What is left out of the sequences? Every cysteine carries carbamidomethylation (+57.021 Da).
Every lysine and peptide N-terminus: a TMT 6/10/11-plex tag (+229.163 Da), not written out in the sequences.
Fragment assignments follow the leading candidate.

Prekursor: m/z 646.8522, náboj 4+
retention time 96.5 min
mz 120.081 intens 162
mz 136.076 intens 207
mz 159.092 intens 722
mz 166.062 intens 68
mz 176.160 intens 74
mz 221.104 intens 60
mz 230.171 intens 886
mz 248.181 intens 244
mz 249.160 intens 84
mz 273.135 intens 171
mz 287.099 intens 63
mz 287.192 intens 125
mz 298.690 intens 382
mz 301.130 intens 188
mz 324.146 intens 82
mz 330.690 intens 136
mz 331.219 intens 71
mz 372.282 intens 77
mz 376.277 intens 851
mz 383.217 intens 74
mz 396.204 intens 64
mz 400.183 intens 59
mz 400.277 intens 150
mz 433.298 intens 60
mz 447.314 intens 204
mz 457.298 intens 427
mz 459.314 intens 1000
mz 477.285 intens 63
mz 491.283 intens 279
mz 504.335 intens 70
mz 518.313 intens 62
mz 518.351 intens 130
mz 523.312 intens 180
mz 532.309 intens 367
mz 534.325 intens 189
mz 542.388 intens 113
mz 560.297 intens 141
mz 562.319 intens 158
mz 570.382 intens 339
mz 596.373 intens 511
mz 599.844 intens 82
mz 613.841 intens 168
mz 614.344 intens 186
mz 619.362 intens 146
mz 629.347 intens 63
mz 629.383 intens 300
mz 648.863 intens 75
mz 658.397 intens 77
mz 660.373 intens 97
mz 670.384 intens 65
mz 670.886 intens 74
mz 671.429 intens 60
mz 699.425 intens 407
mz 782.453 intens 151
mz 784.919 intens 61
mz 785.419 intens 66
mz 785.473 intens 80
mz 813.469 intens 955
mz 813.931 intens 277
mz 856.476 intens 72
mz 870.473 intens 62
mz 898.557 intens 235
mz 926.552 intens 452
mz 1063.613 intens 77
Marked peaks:
376.277  y1 +K
523.312  y2 +M(ox)
660.373  y3 +H
330.690  y3++
287.192  b1 +G
400.277  b2 +I
457.298  b3 +G
570.382  b4 +I
699.425  b5 +E
813.469  b6 +N
926.552  b7 +I
1063.613  b8 +H
532.309  b8++
613.841  b9++ +Y
670.384  b10++ +L
784.919  b12++ +ND
459.314  y2-CH4SO
596.373  y3-CH4SO
298.690  y3-CH4SO++
782.453  y4-CH4SO
372.282  a2
542.388  a4
671.429  a5
785.473  a6
898.557  a7
273.135  HY-CO internal
287.099  NDG internal
301.130  HY internal
324.146  WH internal
400.183  LNDG internal
136.076  Imm-Y
159.092  Imm-W
230.171  tag ion
614.344  b9++ isotope
670.886  b10++ isotope
785.419  b12++ isotope
Proposed sequence: GIGIENIHYLNDGLWHM(ox)K
Probability correct: 0.99
Not ruled out: none close
PTMs: oxidation on M17
Molecular formula: C112[13C]8H184N28[15N]2O31S
Theoretical neutral mass: 2583.3674 Da
Precursor error: +4.8 ppm
Explained intensity: 75%
Bonds covered: 14 of 17
Order not shown by the fragments: N11-D12, G13-W15

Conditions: This sample is of Mus musculus origin. Sample conditions: material: spinal cord, Triton X-100 insoluble fraction; extract: 0.5% Triton X-100 insoluble fraction. The proteins were cleaved with trypsin. Spectra from Orbitrap Fusion Lumos.